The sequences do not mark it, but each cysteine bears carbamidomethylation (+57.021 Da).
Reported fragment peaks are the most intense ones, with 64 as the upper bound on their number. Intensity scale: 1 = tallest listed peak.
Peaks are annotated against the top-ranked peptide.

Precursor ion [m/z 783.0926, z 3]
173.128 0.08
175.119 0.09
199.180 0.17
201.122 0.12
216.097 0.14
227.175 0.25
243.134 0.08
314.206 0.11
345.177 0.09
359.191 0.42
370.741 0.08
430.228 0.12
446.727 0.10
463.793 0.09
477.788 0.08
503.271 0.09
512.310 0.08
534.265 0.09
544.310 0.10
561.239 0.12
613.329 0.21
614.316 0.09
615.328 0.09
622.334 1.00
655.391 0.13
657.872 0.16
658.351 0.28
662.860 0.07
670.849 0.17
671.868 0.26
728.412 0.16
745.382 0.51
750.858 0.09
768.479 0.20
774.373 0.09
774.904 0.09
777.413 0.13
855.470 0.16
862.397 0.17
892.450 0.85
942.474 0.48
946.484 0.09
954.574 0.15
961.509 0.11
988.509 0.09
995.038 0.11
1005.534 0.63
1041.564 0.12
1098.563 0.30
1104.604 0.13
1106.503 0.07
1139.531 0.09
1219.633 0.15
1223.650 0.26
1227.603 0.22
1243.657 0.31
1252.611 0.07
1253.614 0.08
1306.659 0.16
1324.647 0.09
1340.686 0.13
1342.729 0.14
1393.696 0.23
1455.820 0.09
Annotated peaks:
- y3+, 359.19
- y5+, 544.31
- y6+, 658.35
- y7+, 745.38
- y8+, 892.45
- y8++, 446.73
- y9+, 1005.53
- y9++, 503.27
- y10+, 1104.60
- y11+, 1219.63
- y12+, 1306.66
- y13+, 1393.70
- b5+, 655.39
- b8+, 954.57
- b8++, 477.79
- b11+, 1243.66
- b11++, 622.33
- b12+, 1342.73
- b12++, 671.87
- b13+, 1455.82
- b13++, 728.41
- b18++, 995.04
- y9-NH3+, 988.51
- b11-H2O++, 613.33
- b12-H2O++, 662.86
- precursor-NH3+++, 777.41
- int. IS-CO, 173.13
- int. IS, 201.12
- int. EI, 243.13
- int. IIS, 314.21
Rank 1: RKQEIISVSSDVLFSNGKPDK
Conf.: secure, 99%
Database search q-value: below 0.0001 | Protein: Apolipophorins (100120378, A0A7M7G5E8) | Residues: 909-929 | Protein's organism: Nasonia vitripennis | Precursor neutral mass: 2346.256 Da | Order taken from the database: R1-I5, I6-V8, G17-K18, P19-K21
Another precursor seems to contribute: LLLEGVSSSQAGHLR, 2+, precursor 783.93. Ions: y1+ 175.12, b2+ 227.18, y9+ 942.47, y11+ 1098.56, y12+ 1227.60, y13+ 1340.69

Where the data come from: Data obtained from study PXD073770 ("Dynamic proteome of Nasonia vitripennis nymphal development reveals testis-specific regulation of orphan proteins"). Species: Nasonia vitripennis. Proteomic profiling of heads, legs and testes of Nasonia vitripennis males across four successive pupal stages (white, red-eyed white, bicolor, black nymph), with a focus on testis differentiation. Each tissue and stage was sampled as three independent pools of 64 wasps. The enzyme used for digestion was trypsin. Acquisition was done on Q Exactive HF.